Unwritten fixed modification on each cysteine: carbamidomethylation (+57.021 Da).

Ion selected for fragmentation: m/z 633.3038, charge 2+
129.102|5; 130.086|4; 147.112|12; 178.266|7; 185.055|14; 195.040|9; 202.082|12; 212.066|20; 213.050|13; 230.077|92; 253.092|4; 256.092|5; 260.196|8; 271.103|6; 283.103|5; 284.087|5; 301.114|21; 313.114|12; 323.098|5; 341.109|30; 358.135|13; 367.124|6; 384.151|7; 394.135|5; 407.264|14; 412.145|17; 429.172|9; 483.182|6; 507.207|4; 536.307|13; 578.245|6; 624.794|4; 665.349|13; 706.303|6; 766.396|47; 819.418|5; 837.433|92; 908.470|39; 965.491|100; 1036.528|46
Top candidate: DNAGAATEEFIK (99%)
Modified residues: none; Chemical formula: C54H84N14O21; Calculated monoisotopic mass: 1264.5935 Da; Mass error: -0.4 ppm; Share of listed intensity explained: 88%; Cleavages seen: 10 of 11; Measured neutral mass: 1264.593 Da; Stretches of unproven order: D1-N2
Matched peaks:
147.112: y1+
260.196: y2+
407.264: y3+
536.307: y4+
665.349: y5+
766.396: y6+
837.433: y7+
908.470: y8+
965.491: y9+
1036.528: y10+
230.077: b2+
301.114: b3+
358.135: b4+
429.172: b5+
129.102: y1-H2O+
130.086: y1-NH3+
819.418: y7-H2O+
212.066: b2-H2O+
213.050: b2-NH3+
283.103: b3-H2O+
284.087: b3-NH3+
341.109: b4-NH3+
412.145: b5-NH3+
483.182: b6-NH3+
202.082: a2+
624.794: p-NH3++
507.207: int. TEEF

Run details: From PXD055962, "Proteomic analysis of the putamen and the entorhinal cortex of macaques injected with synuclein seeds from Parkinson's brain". Recorded for this sample: organism: Papio (baboon). The enzyme used for digestion was trypsin. Spectra were recorded on Orbitrap Fusion Lumos using HCD fragmentation.